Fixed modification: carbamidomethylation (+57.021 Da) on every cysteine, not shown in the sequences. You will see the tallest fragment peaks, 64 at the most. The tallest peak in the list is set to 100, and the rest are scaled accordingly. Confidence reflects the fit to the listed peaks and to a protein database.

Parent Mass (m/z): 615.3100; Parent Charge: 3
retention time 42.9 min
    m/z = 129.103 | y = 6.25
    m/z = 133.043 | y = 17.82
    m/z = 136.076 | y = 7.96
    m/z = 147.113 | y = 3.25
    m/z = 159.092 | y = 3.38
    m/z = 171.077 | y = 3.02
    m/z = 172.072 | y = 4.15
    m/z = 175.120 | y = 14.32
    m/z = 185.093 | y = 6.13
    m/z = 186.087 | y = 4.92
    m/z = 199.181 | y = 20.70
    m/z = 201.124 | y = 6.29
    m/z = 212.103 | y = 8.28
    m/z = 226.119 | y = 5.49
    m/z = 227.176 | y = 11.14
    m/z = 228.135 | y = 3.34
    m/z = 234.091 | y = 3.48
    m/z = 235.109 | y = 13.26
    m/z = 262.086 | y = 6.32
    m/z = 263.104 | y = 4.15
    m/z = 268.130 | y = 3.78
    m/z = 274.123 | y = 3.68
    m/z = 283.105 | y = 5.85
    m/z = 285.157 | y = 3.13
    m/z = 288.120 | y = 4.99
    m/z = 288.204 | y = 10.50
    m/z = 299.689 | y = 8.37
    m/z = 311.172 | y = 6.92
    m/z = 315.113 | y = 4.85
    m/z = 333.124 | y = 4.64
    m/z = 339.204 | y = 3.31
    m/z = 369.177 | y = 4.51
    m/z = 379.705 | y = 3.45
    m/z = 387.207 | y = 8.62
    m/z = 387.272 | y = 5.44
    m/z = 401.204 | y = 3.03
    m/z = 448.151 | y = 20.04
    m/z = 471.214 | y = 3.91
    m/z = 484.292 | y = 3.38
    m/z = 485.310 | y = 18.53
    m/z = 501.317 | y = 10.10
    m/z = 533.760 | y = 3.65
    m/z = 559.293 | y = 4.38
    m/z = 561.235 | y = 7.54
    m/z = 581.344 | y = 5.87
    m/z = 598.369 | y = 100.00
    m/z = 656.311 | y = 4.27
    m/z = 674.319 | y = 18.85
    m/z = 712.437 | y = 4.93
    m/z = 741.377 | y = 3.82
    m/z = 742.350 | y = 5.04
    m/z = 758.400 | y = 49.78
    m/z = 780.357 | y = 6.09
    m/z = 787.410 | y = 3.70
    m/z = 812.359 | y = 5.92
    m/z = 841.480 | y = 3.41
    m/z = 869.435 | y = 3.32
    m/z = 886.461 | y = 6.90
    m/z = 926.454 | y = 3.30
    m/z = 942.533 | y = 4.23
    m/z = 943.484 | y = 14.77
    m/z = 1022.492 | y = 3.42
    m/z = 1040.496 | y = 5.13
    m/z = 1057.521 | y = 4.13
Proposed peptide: ILCTADINGQCPNVLR
Assignment confidence: 0.99
Mods: only the fixed ones
Molecular formula: C76H130N24O25S2
Calculated monoisotopic mass: 1842.9080 Da
Precursor mass error: +0.1 ppm
Share of listed intensity explained: 75%
Backbone bonds with an ion: 13 of 15
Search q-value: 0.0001
Neutral mass: 1842.908 Da
Order taken from the database: T4-A5
What each peak is: Imm-C(cam) (133.043), NG internal (172.072), y1 (175.120), GQ internal (186.087), a2 (199.181), PN internal (212.103), b2 (227.176), IN internal (228.135), CT-CO internal (234.091), CT internal (262.086), LC internal (274.123), ING internal (285.157), TAD internal (288.120), y2 (288.204), y5^2+ (299.689), PNV internal (311.172), CTA-H2O internal (315.113), CTA internal (333.124), y6^2+ (379.705), b3 (387.207), y3 (387.272), TADI internal (401.204), CTAD internal (448.151), y4-NH3 (484.292), y4 (501.317), b5 (559.293), y5-NH3 (581.344), y5 (598.369), b6-H2O (656.311), b6 (674.319), y6-NH3 (741.377), y6 (758.400), b7 (787.410), y7-NH3 (869.435), y7 (886.461), y8-NH3 (926.454), y8 (943.484), y9-NH3 (1040.496), y9 (1057.521)

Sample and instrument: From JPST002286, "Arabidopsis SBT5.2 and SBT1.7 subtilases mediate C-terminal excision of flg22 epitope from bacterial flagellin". Apoplastic fluid or o-chlorophenol-extracted culture medium proteins (or gel pieces) reduced with TCEP, alkylated, Lys-C/trypsin digested, C18 desalted; flagellin digests extracted without trypsin. Nano-LC C18, Q Exactive DDA, HCD top10. Cleaved with trypsin. Instrument = Q Exactive; fragmentation = HCD.